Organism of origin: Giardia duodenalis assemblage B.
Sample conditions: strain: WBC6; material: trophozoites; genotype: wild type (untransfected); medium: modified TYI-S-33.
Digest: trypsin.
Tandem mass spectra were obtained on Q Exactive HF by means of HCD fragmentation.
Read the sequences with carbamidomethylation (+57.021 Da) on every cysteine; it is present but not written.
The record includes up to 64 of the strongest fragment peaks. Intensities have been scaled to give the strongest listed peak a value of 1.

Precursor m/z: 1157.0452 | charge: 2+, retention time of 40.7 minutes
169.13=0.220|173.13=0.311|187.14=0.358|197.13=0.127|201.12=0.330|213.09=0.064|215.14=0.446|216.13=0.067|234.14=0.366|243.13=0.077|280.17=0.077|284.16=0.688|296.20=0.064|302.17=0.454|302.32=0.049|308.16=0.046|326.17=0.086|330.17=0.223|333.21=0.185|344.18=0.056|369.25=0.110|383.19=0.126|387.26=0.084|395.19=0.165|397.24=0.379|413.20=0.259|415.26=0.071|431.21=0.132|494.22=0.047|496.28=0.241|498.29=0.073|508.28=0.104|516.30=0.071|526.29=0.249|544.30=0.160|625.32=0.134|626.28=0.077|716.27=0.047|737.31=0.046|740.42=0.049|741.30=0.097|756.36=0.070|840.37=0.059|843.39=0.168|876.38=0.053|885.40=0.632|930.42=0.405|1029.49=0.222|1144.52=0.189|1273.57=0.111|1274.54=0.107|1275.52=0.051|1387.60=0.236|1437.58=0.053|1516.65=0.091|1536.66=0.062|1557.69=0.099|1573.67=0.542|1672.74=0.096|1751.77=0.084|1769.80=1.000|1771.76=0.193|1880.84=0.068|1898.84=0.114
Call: TLSIEPVGENEDVSSMEYVSK [high, 99%]
Calculated mass: 2312.0730 Da | Bond coverage: 18 of 20 | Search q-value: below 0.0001 | Residues whose order the peaks leave open: T1-L2, S20-K21
Peak labels:
| m/z | ion |
|---|---|
| 1769.80 | y16 |
| 284.16 | b3-H2O |
| 885.40 | y16++ |
| 1573.67 | y14 |
| 302.17 | b3 |
| 215.14 | b2 |
| 930.42 | y8 |
| 397.24 | b4-H2O |
| 234.14 | y2 |
| 187.14 | a2 |
| 201.12 | LS internal |
| 173.13 | LS-CO internal |
| 526.29 | b5-H2O |
| 496.28 | y4 |
| 1387.60 | y12 |
| 330.17 | SIE internal |
| 1029.49 | y9 |
| 1144.52 | y10 |
| 333.21 | y3 |
| 843.39 | y7 |
| 544.30 | b5 |
| 625.32 | y5 |
| 197.13 | b2-H2O |
| 383.19 | EPVG internal |
| 1898.84 | y17 |
| 1273.57 | y11 |
| 1672.74 | y15 |
| 1516.65 | y13 |
| 326.17 | EPV internal |
| 1751.77 | y16-H2O |
| 387.26 | a4 |
| 626.28 | PVGENE internal |
| 243.13 | IE internal |
| 415.26 | b4 |
| 516.30 | a5 |
| 756.36 | y6 |
| 1880.84 | y17-H2O |
| 216.13 | y2-H2O |
| 876.38 | y16-H2O++ |
| 740.42 | b7 |
| 308.16 | EPV-H2O internal |